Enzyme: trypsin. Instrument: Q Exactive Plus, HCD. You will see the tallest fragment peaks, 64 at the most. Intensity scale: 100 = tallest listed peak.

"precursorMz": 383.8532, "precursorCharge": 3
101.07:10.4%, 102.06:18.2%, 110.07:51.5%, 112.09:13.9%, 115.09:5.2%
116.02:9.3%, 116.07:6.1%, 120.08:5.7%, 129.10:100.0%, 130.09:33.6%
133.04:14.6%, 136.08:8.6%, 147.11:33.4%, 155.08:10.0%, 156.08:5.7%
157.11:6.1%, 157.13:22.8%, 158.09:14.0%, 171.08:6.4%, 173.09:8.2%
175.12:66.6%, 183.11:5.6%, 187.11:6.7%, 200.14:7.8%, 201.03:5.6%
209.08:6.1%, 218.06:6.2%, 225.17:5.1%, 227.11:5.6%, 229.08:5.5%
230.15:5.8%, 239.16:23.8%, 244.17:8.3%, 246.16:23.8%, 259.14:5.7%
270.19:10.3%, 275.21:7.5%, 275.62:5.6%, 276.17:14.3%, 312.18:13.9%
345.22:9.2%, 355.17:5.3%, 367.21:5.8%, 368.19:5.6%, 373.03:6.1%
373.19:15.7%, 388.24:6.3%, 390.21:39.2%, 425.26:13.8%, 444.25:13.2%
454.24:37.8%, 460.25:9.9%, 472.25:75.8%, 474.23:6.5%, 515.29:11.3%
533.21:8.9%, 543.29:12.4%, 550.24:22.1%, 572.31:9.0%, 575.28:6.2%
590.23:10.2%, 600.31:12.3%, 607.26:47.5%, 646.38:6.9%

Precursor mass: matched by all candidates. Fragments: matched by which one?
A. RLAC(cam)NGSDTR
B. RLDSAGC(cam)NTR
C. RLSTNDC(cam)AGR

B; RLDSAGC(cam)NTR.

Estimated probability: 99%
Peak identities:
y1	175.12
y2	276.17
y3	390.21
y4	550.24
y4^2	275.62
y5	607.26
b2	270.19
b4	472.25
b5	543.29
b6	600.31
y1-H2O	157.11
y1-NH3	158.09
y2-NH3	259.14
y3-NH3	373.19
y4-NH3	533.21
y5-NH3	590.23
b3-H2O	367.21
b3-NH3	368.19
b4-H2O	454.24
a4	444.25
a5	515.29
a6	572.31
p^2	575.28
GC(cam) internal	218.06
imm(R-NH3)	112.09
imm(C(cam))	133.04